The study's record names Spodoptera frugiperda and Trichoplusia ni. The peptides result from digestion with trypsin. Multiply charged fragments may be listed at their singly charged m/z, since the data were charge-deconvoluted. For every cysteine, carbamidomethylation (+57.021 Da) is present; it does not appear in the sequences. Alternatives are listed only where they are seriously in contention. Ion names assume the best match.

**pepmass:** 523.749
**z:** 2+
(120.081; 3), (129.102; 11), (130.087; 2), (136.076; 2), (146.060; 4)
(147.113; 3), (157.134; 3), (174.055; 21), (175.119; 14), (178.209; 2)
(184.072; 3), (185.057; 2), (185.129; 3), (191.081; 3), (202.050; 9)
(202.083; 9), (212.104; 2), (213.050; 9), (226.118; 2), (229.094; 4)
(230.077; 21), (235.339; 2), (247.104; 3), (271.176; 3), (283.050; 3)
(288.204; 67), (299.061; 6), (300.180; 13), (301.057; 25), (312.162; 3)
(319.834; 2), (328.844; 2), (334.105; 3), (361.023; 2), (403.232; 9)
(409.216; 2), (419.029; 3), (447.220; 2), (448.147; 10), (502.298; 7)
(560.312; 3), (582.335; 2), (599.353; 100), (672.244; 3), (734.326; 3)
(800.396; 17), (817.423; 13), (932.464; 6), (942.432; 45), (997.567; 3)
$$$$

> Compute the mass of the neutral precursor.
The calculation (m/z − 1.00728) × 2 returns 1045.483 Da.

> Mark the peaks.
175.12 = y1; 288.20 = y2; 403.23 = y3; 502.30 = y4; 599.35 = y5; 300.18 = y5(2+); 817.42 = y6; 409.22 = y6(2+); 230.08 = b2; 448.15 = b3; 271.18 = y2-NH3; 800.40 = y6-NH3; 213.05 = b2-NH3; 202.08 = a2; 334.11 = DW[+31.9898] internal

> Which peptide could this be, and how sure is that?
1) NDW[+31.9898]PVDIR (good)